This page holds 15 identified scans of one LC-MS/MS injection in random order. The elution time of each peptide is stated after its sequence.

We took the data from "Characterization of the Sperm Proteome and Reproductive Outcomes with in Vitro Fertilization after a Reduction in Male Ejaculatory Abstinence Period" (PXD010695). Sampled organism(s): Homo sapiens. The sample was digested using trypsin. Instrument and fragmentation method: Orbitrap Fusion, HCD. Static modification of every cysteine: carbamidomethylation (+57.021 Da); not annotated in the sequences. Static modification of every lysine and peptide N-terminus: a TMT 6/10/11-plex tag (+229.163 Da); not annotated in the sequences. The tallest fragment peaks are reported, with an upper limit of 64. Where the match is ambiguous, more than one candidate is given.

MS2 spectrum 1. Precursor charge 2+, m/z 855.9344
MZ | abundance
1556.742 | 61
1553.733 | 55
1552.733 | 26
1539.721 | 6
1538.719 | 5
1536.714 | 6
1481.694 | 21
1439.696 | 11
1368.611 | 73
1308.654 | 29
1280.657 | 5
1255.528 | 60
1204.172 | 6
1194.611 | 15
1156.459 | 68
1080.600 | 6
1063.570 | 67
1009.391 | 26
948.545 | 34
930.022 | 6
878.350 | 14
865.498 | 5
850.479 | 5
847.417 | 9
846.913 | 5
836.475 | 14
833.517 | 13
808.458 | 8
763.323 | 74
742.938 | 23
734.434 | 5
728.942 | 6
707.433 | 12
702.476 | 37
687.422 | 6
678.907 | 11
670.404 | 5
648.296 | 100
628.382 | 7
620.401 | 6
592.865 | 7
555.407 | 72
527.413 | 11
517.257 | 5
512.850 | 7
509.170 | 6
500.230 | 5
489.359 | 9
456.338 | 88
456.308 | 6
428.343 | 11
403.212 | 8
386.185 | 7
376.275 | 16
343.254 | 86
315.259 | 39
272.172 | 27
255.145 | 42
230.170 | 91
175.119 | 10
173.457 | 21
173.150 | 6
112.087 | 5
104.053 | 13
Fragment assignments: 175.12 [y1]; 272.17 [y2]; 403.21 [y3]; 517.26 [y4]; 648.30 [y5]; 763.32 [y6]; 878.35 [y7]; 1009.39 [y8]; 1156.46 [y9]; 1255.53 [y10]; 1368.61 [y11]; 343.25 [b1]; 456.34 [b2]; 555.41 [b3]; 702.48 [b4]; 833.52 [b5]; 948.55 [b6]; 1063.57 [b7]; 1194.61 [b8]; 1308.65 [b9]; 1439.70 [b10]; 255.15 [y2-NH3]; 386.19 [y3-NH3]; 500.23 [y4-NH3]; 315.26 [a1]; 428.34 [a2]; 527.41 [a3]; 1280.66 [a9]; 847.42 [prec-NH3(2+)]; 509.17 [int FMDD]; 104.05 [imm M]; 112.09 [imm R-NH3]; 230.17 [intact tag]
Possible identities: {"LLVFMDDMNMPR": 0.99}
Looks chimeric with: AGKPVICATQMLESMIK [z=3] - 376.28 [y1]; 489.36 [y2]; 620.40 [y3]; 707.43 [y4]; 836.48 [y5]; 1080.60 [y7]
RT (min): 35.4

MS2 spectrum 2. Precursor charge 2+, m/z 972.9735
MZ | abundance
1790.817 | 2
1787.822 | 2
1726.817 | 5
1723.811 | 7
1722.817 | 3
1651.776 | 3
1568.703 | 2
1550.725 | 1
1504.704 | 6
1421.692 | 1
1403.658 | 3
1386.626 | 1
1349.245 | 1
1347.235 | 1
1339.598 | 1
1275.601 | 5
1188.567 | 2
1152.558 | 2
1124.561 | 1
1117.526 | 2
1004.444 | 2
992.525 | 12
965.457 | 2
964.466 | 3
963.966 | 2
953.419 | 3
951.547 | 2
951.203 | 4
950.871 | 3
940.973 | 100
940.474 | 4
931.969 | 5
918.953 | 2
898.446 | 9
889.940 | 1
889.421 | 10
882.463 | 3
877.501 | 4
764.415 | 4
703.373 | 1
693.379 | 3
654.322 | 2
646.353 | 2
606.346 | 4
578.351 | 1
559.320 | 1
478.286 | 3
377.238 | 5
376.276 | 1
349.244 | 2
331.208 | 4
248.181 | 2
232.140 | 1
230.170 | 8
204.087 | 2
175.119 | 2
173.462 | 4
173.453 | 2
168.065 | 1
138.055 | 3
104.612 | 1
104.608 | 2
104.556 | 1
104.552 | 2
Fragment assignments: 175.12 [y1]; 232.14 [y2]; 331.21 [y3]; 559.32 [y5]; 646.35 [y6]; 953.42 [y8]; 1339.60 [y12]; 1568.70 [y14]; 377.24 [b1]; 478.29 [b2]; 606.35 [b3]; 693.38 [b4]; 764.42 [b5]; 877.50 [b6]; 992.53 [b7]; 1152.56 [b8]; 1386.63 [b10]; 889.42 [y8-CH4SO]; 1004.44 [y9-CH4SO]; 1117.53 [y10-CH4SO]; 1188.57 [y11-CH4SO]; 1275.60 [y12-CH4SO]; 1403.66 [y13-CH4SO]; 1504.70 [y14-CH4SO]; 1421.69 [b11-CH4SO]; 349.24 [a1]; 578.35 [a3]; 1124.56 [a8]; 940.97 [prec-CH4SO(2+)]; 963.97 [prec-H2O(2+)]; 964.47 [prec-NH3(2+)]; 230.17 [intact tag]
Possible identities: {"FTQSALDCM(ox)SVEVGR": 0.99}
RT (min): 23.1

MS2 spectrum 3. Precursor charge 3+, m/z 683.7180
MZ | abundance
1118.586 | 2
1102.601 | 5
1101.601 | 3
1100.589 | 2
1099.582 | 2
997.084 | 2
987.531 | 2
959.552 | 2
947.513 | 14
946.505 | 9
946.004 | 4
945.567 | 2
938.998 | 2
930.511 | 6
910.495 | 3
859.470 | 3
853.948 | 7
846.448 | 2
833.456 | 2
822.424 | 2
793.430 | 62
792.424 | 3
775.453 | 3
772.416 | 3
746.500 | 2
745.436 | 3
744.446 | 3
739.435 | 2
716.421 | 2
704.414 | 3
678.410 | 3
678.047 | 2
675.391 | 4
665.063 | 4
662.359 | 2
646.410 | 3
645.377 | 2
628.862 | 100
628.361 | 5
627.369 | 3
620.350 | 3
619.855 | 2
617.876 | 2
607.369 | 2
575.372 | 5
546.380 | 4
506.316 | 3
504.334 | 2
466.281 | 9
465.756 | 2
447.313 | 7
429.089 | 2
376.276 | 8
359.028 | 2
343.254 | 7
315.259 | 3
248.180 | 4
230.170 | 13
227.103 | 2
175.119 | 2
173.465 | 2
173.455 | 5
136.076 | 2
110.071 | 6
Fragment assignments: 376.28 [y1]; 447.31 [y2]; 575.37 [y3]; 646.41 [y4]; 775.45 [y5]; 466.28 [y6(2+)]; 628.86 [y9(2+)]; 772.42 [y12(2+)]; 853.95 [y13(2+)]; 343.25 [b1]; 506.32 [b2]; 607.37 [b3]; 678.41 [b4]; 793.43 [b5]; 1118.59 [b8]; 619.86 [y9-H2O(2+)]; 620.35 [y9-NH3(2+)]; 1100.59 [b8-H2O]; 315.26 [a1]; 678.05 [prec-NH3(3+)]; 136.08 [imm Y]; 230.17 [intact tag]
Possible identities: {"LYTADPLDREAQAK": 0.99}
RT (min): 22.3

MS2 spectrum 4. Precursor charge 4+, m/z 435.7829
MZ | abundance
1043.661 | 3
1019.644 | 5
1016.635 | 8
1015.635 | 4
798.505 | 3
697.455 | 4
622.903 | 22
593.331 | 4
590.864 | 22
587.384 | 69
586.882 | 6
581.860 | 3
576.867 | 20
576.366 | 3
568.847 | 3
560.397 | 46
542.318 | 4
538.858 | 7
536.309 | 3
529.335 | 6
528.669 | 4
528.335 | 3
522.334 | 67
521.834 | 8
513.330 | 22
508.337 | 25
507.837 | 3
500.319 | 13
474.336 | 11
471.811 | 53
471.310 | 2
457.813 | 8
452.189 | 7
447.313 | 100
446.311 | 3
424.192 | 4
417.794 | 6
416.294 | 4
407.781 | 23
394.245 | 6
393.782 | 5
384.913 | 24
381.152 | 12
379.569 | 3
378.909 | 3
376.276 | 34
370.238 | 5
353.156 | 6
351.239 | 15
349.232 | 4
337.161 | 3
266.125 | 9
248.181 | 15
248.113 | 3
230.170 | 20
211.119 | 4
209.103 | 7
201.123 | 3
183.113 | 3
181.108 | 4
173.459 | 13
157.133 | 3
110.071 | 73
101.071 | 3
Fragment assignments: 376.28 [y1]; 447.31 [y2]; 560.40 [y3]; 697.46 [y4]; 349.23 [y4(2+)]; 798.51 [y5]; 351.24 [b2(2+)]; 407.78 [b3(2+)]; 471.81 [b4(2+)]; 1043.66 [b5]; 522.33 [b5(2+)]; 590.86 [b6(2+)]; 394.25 [b6(3+)]; 513.33 [b5-H2O(2+)]; 581.86 [b6-H2O(2+)]; 101.07 [imm Q]; 110.07 [imm H]; 230.17 [intact tag]
Possible identities: {"NKIQTHLAK": 0.99}
RT (min): 15.3

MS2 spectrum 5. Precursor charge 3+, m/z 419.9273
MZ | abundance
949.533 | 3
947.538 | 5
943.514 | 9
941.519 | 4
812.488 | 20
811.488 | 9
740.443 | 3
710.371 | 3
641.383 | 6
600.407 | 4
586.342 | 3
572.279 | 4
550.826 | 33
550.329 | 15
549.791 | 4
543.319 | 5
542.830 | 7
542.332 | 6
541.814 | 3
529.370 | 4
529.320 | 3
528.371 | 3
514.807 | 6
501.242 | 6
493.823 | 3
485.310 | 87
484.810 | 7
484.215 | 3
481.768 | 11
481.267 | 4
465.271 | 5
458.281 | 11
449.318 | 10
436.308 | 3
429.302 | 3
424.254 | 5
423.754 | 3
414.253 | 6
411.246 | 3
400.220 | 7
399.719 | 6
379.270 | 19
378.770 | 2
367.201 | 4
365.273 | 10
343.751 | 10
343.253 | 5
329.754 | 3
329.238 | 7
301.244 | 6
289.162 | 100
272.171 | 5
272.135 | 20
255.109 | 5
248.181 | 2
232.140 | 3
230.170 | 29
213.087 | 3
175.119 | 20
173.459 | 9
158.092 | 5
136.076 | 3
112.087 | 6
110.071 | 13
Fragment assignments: 175.12 [y1]; 289.16 [y2]; 501.24 [y4]; 572.28 [y5]; 465.27 [y6(2+)]; 329.24 [b1]; 343.75 [b2(2+)]; 379.27 [b3(2+)]; 485.31 [b5(2+)]; 542.33 [b6(2+)]; 158.09 [y1-NH3]; 272.14 [y2-NH3]; 484.22 [y4-NH3]; 301.24 [a1]; 414.25 [prec-NH3(3+)]; 213.09 [int PD]; 429.30 [int KA]; 641.38 [int KAPD]; 112.09 [imm R-NH3]; 230.17 [intact tag]
Possible identities: {"VKAPDNR": 0.99}
RT (min): 10.3

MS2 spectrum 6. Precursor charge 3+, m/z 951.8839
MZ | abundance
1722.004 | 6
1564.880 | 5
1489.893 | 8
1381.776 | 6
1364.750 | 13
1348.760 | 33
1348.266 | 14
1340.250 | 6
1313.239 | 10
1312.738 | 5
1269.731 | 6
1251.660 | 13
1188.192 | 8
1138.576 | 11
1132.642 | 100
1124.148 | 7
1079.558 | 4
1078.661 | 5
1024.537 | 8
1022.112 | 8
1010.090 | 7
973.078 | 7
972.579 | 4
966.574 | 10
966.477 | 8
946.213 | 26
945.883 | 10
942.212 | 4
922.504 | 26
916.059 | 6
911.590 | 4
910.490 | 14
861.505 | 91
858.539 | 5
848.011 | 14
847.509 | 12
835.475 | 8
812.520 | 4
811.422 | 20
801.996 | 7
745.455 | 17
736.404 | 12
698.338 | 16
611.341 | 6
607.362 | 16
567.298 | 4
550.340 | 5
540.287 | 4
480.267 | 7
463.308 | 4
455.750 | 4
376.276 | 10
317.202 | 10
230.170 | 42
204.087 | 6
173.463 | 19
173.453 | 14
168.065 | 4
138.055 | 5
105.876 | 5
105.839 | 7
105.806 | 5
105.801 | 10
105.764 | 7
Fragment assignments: 376.28 [y1]; 463.31 [y2]; 550.34 [y3]; 607.36 [y4]; 736.40 [y5]; 835.48 [y6]; 922.50 [y7]; 1132.64 [y9]; 1489.89 [y10]; 745.46 [y10(2+)]; 802.00 [y11(2+)]; 858.54 [y12(2+)]; 972.58 [y14(2+)]; 1022.11 [y15(2+)]; 1078.66 [y16(2+)]; 317.20 [b1]; 480.27 [b2]; 567.30 [b3]; 698.34 [b4]; 811.42 [b5]; 910.49 [b6]; 1024.54 [b7]; 1138.58 [b8]; 1251.66 [b9]; 1364.75 [b10]; 1722.00 [b11]; 861.51 [b11(2+)]; 966.57 [b13(2+)]; 1010.09 [b14(2+)]; 1124.15 [b16(2+)]; 945.88 [prec-H2O(3+)]; 946.21 [prec-NH3(3+)]; 230.17 [intact tag]; 973.08 [y14(2+) iso1]
Possible identities: {"SYSMIVNNLLKPISVEGSSK": 0.99}
RT (min): 33.3

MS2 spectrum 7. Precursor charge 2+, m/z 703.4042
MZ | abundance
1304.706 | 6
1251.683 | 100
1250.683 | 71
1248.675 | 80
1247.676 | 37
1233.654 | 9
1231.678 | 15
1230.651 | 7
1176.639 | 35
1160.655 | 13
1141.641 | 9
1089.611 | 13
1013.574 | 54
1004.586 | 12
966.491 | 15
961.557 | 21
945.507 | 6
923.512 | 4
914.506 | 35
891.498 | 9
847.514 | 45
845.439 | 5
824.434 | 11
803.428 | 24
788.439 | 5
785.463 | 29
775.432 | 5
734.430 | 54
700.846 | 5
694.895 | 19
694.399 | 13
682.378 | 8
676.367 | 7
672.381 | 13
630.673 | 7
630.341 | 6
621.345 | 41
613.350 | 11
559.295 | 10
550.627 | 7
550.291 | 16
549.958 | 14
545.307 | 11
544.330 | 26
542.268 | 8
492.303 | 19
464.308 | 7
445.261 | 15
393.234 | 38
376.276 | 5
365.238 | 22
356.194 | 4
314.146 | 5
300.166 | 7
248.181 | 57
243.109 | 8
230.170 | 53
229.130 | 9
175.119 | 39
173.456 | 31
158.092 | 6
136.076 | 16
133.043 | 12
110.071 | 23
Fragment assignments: 175.12 [y1]; 559.30 [y5]; 672.38 [y6]; 785.46 [y7]; 914.51 [y8]; 1013.57 [y9]; 393.23 [b1]; 492.30 [b2]; 621.35 [b3]; 734.43 [b4]; 847.51 [b5]; 961.56 [b6]; 1089.61 [b7]; 1160.66 [b8]; 1231.68 [b9]; 158.09 [y1-NH3]; 229.13 [y2-NH3]; 300.17 [y3-NH3]; 542.27 [y5-NH3]; 365.24 [a1]; 464.31 [a2]; 694.40 [prec-H2O(2+)]; 694.90 [prec-NH3(2+)]; 243.11 [int NQ]; 314.15 [int NQA]; 356.19 [int INQ]; 136.08 [imm Y]; 230.17 [intact tag]
Possible identities: {"YVELINQAAR": 0.99}
RT (min): 24.9

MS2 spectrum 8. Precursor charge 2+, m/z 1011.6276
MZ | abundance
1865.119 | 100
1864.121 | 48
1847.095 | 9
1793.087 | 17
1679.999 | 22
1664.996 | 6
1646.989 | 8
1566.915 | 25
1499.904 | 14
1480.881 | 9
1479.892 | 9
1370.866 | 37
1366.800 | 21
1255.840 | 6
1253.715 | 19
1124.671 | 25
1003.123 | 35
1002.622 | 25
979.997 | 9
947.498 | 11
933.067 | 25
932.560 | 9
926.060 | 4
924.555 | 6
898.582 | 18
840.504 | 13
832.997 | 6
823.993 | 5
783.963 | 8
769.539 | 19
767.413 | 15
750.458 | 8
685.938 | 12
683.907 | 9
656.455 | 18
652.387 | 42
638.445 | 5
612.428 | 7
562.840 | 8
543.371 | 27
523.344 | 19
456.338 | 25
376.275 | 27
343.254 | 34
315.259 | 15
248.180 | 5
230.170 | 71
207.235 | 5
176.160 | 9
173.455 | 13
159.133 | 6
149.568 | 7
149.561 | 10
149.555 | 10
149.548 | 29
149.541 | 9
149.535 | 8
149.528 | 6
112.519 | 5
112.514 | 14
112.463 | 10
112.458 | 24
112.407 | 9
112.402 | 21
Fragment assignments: 376.28 [y1]; 523.34 [y2]; 652.39 [y3]; 767.41 [y4]; 1124.67 [y5]; 562.84 [y5(2+)]; 1253.72 [y6]; 1366.80 [y7]; 683.91 [y7(2+)]; 1479.89 [y8]; 1566.92 [y9]; 783.96 [y9(2+)]; 1680.00 [y10]; 840.50 [y10(2+)]; 343.25 [b1]; 456.34 [b2]; 543.37 [b3]; 656.46 [b4]; 769.54 [b5]; 898.58 [b6]; 1255.84 [b7]; 1370.87 [b8]; 685.94 [b8(2+)]; 1499.90 [b9]; 750.46 [b9(2+)]; 1646.99 [b10]; 823.99 [b10(2+)]; 638.45 [b4-H2O]; 315.26 [a1]; 1002.62 [prec-H2O(2+)]; 230.17 [intact tag]; 1003.12 [prec-H2O(2+) iso1]
Possible identities: {"LLSLLEKDEFK": 0.99}
RT (min): 33.4

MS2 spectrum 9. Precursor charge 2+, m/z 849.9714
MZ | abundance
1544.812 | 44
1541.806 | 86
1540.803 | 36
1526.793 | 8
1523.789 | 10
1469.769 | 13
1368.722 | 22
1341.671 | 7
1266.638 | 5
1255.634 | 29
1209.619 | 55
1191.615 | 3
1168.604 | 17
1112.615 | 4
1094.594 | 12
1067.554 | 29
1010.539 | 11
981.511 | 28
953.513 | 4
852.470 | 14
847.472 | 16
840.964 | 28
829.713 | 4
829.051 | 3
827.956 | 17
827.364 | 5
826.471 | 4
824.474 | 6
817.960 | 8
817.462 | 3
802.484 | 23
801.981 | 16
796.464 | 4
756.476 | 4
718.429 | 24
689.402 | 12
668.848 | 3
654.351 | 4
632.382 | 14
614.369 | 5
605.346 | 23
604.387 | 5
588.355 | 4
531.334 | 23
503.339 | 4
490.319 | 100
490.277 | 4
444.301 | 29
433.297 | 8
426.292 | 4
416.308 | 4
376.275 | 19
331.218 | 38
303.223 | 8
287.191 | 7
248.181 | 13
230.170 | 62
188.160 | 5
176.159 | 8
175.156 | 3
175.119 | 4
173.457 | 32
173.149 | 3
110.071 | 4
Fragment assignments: 376.28 [y1]; 433.30 [y2]; 490.32 [y3]; 605.35 [y4]; 718.43 [y5]; 847.47 [y6]; 1010.54 [y7]; 1067.55 [y8]; 1168.60 [y9]; 1255.63 [y10]; 1368.72 [y11]; 331.22 [b1]; 444.30 [b2]; 531.33 [b3]; 632.38 [b4]; 689.40 [b5]; 852.47 [b6]; 981.51 [b7]; 1094.59 [b8]; 1209.62 [b9]; 1266.64 [b10]; 426.29 [b2-H2O]; 614.37 [b4-H2O]; 1191.62 [b9-H2O]; 303.22 [a1]; 416.31 [a2]; 503.34 [a3]; 604.39 [a4]; 824.47 [a6]; 953.51 [a7]; 840.96 [prec-H2O(2+)]; 230.17 [intact tag]
Possible identities: {"TLSTGYEIDGGK": 0.99}
RT (min): 22.2

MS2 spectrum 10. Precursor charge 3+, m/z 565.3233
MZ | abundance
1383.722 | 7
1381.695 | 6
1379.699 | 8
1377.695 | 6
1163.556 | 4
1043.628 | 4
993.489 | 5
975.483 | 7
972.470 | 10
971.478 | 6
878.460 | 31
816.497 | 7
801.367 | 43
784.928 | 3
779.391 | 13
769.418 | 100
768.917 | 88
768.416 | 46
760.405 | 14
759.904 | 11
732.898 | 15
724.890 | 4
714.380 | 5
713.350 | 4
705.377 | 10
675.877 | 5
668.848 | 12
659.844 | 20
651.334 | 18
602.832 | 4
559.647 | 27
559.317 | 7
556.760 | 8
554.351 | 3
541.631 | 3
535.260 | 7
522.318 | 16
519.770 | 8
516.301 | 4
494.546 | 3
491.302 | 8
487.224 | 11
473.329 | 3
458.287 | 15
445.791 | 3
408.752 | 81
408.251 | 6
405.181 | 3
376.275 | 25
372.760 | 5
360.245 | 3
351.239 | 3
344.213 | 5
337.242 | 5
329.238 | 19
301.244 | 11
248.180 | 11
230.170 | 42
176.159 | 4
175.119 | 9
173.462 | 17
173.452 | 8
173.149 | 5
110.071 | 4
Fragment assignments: 376.28 [y1]; 491.30 [y2]; 651.33 [y3]; 779.39 [y4]; 878.46 [y5]; 993.49 [y6]; 675.88 [y7(2+)]; 344.21 [b1]; 351.24 [b2(2+)]; 816.50 [b3]; 408.75 [b3(2+)]; 458.29 [b4(2+)]; 1043.63 [b5]; 522.32 [b5(2+)]; 659.84 [b7(2+)]; 975.48 [y6-H2O]; 559.32 [prec-H2O(3+)]; 559.65 [prec-NH3(3+)]; 230.17 [intact tag]
Possible identities: {"NKDVQCDK": 0.99}
RT (min): 12.7

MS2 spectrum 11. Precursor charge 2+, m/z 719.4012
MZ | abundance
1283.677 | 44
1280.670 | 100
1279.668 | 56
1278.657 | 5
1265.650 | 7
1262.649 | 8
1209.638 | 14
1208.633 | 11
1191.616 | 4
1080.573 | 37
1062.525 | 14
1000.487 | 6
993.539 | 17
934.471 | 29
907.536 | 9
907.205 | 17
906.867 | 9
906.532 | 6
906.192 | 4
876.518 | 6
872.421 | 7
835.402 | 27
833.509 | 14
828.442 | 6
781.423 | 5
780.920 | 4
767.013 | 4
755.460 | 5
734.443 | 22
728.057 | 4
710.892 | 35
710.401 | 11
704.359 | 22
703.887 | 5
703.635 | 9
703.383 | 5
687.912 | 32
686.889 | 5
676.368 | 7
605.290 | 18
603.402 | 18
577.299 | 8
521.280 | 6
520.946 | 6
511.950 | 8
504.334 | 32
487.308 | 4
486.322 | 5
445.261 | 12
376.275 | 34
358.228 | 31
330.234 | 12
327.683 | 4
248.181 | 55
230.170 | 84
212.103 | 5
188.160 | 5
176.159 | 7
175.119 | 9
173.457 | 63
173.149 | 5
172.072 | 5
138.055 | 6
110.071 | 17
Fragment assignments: 376.28 [y1]; 504.33 [y2]; 603.40 [y3]; 734.44 [y4]; 833.51 [y5]; 993.54 [y6]; 1080.57 [y7]; 358.23 [b1]; 445.26 [b2]; 605.29 [b3]; 704.36 [b4]; 835.40 [b5]; 934.47 [b6]; 1062.53 [b7]; 486.32 [y2-H2O]; 487.31 [y2-NH3]; 330.23 [a1]; 577.30 [a3]; 676.37 [a4]; 710.40 [prec-H2O(2+)]; 710.89 [prec-NH3(2+)]; 230.17 [intact tag]
Possible identities: {"QSCVMVQK": 0.99}
RT (min): 17.6

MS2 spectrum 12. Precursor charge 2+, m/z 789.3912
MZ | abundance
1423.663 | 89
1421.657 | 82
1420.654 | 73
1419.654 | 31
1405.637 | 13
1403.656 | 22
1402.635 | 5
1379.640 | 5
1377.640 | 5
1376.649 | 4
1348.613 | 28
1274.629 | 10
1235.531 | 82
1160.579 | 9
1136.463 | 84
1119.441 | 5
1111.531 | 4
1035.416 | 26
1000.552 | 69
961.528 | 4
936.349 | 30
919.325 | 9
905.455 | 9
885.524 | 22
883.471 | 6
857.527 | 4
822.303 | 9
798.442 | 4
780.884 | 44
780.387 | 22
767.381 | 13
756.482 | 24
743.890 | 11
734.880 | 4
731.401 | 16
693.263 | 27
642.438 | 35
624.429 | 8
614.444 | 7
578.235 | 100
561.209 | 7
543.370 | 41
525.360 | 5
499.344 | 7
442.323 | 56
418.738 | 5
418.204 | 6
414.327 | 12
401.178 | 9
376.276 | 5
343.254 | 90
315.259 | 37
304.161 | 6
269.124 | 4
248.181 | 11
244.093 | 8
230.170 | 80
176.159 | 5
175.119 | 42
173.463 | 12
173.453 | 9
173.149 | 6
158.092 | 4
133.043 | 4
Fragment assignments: 175.12 [y1]; 304.16 [y2]; 418.20 [y3]; 578.24 [y4]; 693.26 [y5]; 822.30 [y6]; 936.35 [y7]; 1035.42 [y8]; 1136.46 [y9]; 1235.53 [y10]; 343.25 [b1]; 442.32 [b2]; 543.37 [b3]; 642.44 [b4]; 756.48 [b5]; 885.52 [b6]; 1000.55 [b7]; 1160.58 [b8]; 1274.63 [b9]; 1403.66 [b10]; 158.09 [y1-NH3]; 401.18 [y3-NH3]; 561.21 [y4-NH3]; 919.33 [y7-NH3]; 1119.44 [y9-NH3]; 525.36 [b3-H2O]; 624.43 [b4-H2O]; 315.26 [a1]; 414.33 [a2]; 614.44 [a4]; 857.53 [a6]; 780.39 [prec-H2O(2+)]; 780.88 [prec-NH3(2+)]; 244.09 [int NE]; 133.04 [imm C(cam)]; 230.17 [intact tag]
Possible identities: {"LVTVNEDCNER": 0.99}
RT (min): 18.3

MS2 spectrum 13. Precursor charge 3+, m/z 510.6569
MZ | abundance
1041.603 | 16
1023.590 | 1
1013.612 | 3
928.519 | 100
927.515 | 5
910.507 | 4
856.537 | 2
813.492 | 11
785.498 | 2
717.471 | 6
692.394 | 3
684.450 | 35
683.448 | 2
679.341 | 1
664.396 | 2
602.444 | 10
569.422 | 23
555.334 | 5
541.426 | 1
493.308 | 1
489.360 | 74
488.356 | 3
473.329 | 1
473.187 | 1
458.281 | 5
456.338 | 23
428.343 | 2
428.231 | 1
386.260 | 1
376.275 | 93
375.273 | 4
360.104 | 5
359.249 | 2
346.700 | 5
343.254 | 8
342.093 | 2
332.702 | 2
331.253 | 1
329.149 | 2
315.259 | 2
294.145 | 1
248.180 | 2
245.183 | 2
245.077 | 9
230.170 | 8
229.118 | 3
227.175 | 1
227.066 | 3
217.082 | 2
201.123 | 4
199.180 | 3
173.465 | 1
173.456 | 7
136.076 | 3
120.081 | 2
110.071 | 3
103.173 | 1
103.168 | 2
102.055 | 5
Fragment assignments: 376.28 [y1]; 489.36 [y2]; 245.18 [y2(2+)]; 602.44 [y3]; 717.47 [y4]; 343.25 [b1]; 456.34 [b2]; 569.42 [b3]; 684.45 [b4]; 813.49 [b5]; 928.52 [b6]; 1041.60 [b7]; 359.25 [y1-NH3]; 910.51 [b6-H2O]; 1023.59 [b7-H2O]; 315.26 [a1]; 428.34 [a2]; 541.43 [a3]; 785.50 [a5]; 1013.61 [a7]; 199.18 [int LL-CO]; 201.12 [int LD-CO]; 217.08 [int DE-CO]; 227.07 [int DE-H2O]; 227.18 [int LL]; 229.12 [int LD]; 245.08 [int DE]; 342.09 [int DED-H2O]; 360.10 [int DED]; 473.19 [int LDED]; 102.06 [imm E]; 230.17 [intact tag]
Possible identities: {"LLLDEDLIK": 0.99}
RT (min): 33.1

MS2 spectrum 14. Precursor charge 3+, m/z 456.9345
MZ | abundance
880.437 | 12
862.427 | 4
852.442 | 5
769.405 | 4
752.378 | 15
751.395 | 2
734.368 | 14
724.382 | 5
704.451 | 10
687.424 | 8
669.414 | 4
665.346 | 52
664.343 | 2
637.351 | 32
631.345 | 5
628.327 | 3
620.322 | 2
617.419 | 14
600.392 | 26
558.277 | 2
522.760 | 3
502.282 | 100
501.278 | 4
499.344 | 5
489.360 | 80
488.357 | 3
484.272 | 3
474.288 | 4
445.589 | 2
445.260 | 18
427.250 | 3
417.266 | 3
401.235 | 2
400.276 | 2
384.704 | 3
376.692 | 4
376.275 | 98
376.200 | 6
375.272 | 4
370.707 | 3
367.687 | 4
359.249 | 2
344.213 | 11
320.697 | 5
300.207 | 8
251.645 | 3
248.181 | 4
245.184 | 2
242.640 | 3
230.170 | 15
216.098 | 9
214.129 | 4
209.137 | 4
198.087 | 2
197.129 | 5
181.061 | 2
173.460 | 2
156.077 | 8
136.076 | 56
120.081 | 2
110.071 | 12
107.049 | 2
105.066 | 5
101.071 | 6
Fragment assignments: 376.28 [y1]; 489.36 [y2]; 245.18 [y2(2+)]; 617.42 [y3]; 704.45 [y4]; 344.21 [b1]; 445.26 [b2]; 502.28 [b3]; 665.35 [b4]; 752.38 [b5]; 880.44 [b6]; 359.25 [y1-NH3]; 600.39 [y3-NH3]; 687.42 [y4-NH3]; 427.25 [b2-H2O]; 484.27 [b3-H2O]; 734.37 [b5-H2O]; 862.43 [b6-H2O]; 417.27 [a2]; 474.29 [a3]; 637.35 [a4]; 724.38 [a5]; 852.44 [a6]; 198.09 [int SQ-H2O]; 216.10 [int SQ]; 101.07 [imm Q]; 136.08 [imm Y]; 230.17 [intact tag]
Possible identities: {"NTGYSQLK": 0.99}
RT (min): 17.7

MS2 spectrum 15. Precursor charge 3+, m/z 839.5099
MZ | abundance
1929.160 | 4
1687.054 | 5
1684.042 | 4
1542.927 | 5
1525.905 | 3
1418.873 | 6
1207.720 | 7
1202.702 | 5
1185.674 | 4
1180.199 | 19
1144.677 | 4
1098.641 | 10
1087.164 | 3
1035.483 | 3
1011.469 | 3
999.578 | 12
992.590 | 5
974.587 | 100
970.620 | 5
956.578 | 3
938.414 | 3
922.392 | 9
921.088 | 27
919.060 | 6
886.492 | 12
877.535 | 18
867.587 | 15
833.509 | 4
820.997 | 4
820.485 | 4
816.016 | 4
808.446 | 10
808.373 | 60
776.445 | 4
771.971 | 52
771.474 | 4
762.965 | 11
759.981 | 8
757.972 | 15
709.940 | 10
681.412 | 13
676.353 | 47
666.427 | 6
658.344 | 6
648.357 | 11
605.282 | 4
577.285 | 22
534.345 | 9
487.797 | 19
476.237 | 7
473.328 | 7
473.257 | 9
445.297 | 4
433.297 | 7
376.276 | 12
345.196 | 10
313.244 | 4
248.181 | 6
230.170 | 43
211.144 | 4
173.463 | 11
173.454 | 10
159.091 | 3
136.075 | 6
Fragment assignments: 376.28 [y1]; 433.30 [y2]; 534.35 [y3]; 681.41 [y4]; 877.54 [y6]; 974.59 [y7]; 487.80 [y7(2+)]; 666.43 [y8(2+)]; 1418.87 [y9]; 709.94 [y9(2+)]; 816.02 [y11(2+)]; 921.09 [y13(2+)]; 970.62 [y14(2+)]; 345.20 [b1]; 476.24 [b2]; 577.29 [b3]; 676.35 [b4]; 886.49 [b6]; 999.58 [b7]; 1098.64 [b8]; 1185.67 [b9]; 1542.93 [b10]; 771.97 [b10(2+)]; 956.58 [y7-H2O]; 658.34 [b4-H2O]; 1525.91 [b10-NH3]; 762.97 [b10-H2O(2+)]; 648.36 [a4]; 833.51 [prec-H2O(3+)]; 211.14 [int PI]; 445.30 [int SK]; 867.59 [int PILVSK]; 230.17 [intact tag]
Possible identities: {"DMTVPILVSKPPVFTGK": 0.99}
RT (min): 31.8